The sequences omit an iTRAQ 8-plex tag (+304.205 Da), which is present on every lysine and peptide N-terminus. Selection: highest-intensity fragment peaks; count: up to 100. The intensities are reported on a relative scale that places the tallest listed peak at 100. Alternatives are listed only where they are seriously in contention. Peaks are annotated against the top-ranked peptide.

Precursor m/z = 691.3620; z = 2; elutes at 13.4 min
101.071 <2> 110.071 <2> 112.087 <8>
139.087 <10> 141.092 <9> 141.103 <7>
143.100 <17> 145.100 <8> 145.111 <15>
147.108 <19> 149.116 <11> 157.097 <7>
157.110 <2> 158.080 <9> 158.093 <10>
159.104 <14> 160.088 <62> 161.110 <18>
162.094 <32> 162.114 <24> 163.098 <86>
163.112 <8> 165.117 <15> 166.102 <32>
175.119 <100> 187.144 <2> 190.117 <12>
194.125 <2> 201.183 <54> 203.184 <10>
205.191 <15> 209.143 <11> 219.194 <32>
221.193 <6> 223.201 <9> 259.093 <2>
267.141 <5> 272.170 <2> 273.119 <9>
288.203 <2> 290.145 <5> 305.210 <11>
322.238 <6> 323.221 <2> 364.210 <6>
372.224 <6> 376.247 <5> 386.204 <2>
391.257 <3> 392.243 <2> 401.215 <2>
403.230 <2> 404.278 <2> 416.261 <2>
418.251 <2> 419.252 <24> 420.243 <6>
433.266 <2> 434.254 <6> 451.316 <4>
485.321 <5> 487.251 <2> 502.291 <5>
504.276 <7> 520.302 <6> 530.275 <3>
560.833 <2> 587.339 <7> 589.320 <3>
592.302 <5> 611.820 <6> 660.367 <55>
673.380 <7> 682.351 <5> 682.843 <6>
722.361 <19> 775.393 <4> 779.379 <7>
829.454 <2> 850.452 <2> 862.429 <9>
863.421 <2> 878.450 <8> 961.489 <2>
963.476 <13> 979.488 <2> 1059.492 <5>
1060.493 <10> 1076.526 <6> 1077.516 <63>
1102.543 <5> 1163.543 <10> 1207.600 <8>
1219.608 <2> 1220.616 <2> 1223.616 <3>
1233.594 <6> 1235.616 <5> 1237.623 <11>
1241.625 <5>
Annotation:
* 175.119 = y_1
* 290.145 = y_2
* 403.230 = y_3
* 504.276 = y_4
* 660.367 = y_6
* 775.393 = y_7
* 862.429 = y_8
* 963.476 = y_9
* 419.252 = b_1
* 520.302 = b_2
* 722.361 = b_4
* 779.379 = b_5
* 878.450 = b_6
* 979.488 = b_7
* 1207.600 = b_9
* 157.110 = y_1-H2O
* 158.093 = y_1-NH3
* 273.119 = y_2-NH3
* 386.204 = y_3-NH3
* 487.251 = y_4-NH3
* 502.291 = b_2-H2O
* 589.320 = b_3-H2O
* 961.489 = b_7-H2O
* 391.257 = a_1
* 850.452 = a_6
* 682.351 = parent-H2O++
* 682.843 = parent-NH3++
* 112.087 = imm R-NH3
* 305.210 = whole tag
Potential peptides:
- NTSDGVTLDR - high, 99%
PTMs: only the fixed ones
Calculated mass: 1380.7152 Da
Error: -4.1 ppm
Intensity explained: 30%
Backbone bonds with an ion: 9 of 9
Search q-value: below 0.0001
Stretches of unproven order: none

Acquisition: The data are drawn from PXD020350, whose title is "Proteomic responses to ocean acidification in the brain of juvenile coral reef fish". Organism(s): Acanthochromis polyacanthus. Sample details: material: whole brain; time: juvenile, 5 weeks old; extract: protein, tryptic peptides, SCX fractionated; mixed channels: control and elevated CO2 (short-term, long-term, inter-generational) for sensitive and tolerant parental phenotypes. Cleavage enzyme: trypsin. Note that the instrument was Q Exactive HF.